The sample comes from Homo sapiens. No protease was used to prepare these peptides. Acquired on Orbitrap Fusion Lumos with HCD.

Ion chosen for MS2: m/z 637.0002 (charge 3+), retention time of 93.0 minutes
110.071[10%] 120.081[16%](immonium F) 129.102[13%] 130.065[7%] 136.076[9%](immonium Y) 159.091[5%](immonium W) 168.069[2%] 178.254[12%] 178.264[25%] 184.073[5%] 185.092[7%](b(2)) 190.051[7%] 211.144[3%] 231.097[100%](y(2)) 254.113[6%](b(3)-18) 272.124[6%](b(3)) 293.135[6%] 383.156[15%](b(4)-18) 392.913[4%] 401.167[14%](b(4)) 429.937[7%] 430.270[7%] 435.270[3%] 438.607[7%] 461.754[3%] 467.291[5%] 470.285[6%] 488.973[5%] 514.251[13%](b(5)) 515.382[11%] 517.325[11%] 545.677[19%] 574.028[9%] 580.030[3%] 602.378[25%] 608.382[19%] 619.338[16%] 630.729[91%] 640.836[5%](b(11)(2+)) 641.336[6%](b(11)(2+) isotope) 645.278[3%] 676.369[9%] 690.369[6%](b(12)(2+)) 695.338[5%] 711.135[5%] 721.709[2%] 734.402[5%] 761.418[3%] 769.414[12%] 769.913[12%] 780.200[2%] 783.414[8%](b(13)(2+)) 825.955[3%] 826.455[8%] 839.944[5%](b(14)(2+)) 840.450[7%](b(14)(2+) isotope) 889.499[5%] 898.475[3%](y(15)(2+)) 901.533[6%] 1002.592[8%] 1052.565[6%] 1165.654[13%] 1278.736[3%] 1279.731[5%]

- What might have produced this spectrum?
  [Acetyl]-AASELYTKFARVWIPD
Est. probability: 0.99

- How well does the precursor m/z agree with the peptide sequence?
  Referenced to the computed m/z of 637.0000, the error is +0.3 ppm.